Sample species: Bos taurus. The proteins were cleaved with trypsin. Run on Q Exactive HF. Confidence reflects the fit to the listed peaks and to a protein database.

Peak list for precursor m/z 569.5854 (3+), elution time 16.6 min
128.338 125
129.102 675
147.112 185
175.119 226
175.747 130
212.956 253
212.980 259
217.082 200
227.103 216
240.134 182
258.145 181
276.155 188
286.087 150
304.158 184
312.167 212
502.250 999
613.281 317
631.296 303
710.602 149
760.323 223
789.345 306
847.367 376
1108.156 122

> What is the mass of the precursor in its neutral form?
The expression (m/z − 1.00728) × 3 evaluates to 1705.734 Da.

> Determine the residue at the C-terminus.
Lysine, i.e. K.

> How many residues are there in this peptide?
Peptide length = 14 residues.

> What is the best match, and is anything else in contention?
LKEC[+71.0371]EDASEEPEEK
Confidence: 0.99

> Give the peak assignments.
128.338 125 ?
129.102 675 y_1-H2O
147.112 185 y_1
175.119 226 ?
175.747 130 ?
212.956 253 ?
212.980 259 ?
217.082 200 internal SE
227.103 216 internal EP
240.134 182 ?
258.145 181 y_2-H2O
276.155 188 y_2
286.087 150 ?
304.158 184 ?
312.167 212 ?
502.250 999 y_4
613.281 317 y_5-H2O
631.296 303 y_5
710.602 149 ?
760.323 223 ?
789.345 306 b_6
847.367 376 y_7
1108.156 122 ?